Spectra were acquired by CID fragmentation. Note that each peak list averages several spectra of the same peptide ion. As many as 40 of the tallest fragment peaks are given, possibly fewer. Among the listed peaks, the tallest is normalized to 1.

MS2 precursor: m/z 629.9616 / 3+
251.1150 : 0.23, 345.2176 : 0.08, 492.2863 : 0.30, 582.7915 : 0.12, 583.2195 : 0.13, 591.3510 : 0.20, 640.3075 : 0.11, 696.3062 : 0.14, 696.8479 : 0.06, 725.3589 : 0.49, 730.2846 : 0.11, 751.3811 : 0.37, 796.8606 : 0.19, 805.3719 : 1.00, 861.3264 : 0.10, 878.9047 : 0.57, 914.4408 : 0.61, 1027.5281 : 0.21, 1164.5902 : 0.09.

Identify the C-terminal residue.
That is arginine (R).

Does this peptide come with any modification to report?
Yes, specifically carbamidomethylation on C3 and carbamidomethylation on C10.

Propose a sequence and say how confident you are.
MFC[+57.0215]GLDHIYC[+57.0215]VFLGR - almost certain

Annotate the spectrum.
[(251.1150, "a2"), (345.2176, "y3"), (492.2863, "y4"), (582.7915, "y9^2"), (591.3510, "y5"), (640.3075, "y10^2"), (696.8479, "y11^2"), (725.3589, "y12^2"), (751.3811, "y6"), (796.8606, "y13-NH3^2"), (805.3719, "y13^2"), (861.3264, "b7"), (878.9047, "y14^2"), (914.4408, "y7"), (1027.5281, "y8"), (1164.5902, "y9")]

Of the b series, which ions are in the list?
b7.

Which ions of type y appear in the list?
y3, y4, y5, y6, y7, y8, y9, y10, y11, y12, y13 and y14.

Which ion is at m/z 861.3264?
m/z 861.3264 is labelled b7, which refers to the first 7 residues (MFCGLDH), charge 1+.

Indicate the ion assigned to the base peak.
m/z 805.3719 is due to y13^2, that is, the last 13 residues (CGLDHIYCVFLGR), charge 2+.